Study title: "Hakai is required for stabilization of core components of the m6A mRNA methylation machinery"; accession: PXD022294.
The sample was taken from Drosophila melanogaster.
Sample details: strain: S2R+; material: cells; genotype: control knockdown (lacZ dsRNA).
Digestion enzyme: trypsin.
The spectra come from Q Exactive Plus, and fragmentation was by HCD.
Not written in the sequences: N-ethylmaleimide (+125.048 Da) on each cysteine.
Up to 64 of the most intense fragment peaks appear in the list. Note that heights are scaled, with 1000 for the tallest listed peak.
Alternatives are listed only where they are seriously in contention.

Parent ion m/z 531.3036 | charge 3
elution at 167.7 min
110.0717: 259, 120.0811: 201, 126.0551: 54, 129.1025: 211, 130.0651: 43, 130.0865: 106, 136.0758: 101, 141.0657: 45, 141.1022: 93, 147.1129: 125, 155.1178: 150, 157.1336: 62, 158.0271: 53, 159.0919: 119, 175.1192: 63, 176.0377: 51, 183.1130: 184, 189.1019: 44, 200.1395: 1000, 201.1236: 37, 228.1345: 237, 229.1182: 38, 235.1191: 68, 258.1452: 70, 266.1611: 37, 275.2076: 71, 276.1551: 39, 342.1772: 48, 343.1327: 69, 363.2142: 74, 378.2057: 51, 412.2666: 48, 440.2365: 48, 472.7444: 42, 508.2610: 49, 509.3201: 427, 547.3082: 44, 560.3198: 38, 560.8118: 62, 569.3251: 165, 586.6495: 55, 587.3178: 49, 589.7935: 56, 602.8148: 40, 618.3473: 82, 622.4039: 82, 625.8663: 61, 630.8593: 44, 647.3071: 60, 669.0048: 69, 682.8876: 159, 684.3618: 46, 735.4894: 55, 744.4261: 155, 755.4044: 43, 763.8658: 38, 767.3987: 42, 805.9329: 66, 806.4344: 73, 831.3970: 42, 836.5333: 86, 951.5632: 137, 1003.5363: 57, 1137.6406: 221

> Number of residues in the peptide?
The peptide has 13 residues.

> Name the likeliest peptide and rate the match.
NINIWDTLLPHKK (99%)

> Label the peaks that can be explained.
imm(H) 110.0717
y1-H2O 129.1025
y1-NH3 130.0865
y1 147.1129
imm(W) 159.0919
a2 200.1395
b2 228.1345
int(PH) 235.1191
int(HK) 266.1611
y2 275.2076
b3 342.1772
int(PHK) 363.2142
y3 412.2666
y4 509.3201
y9-H2O++ 560.3198
y9-NH3++ 560.8118
y9++ 569.3251
y5 622.4039
y10++ 625.8663
y11++ 682.8876
y6 735.4894
y7 836.5333
y8 951.5632
y9 1137.6406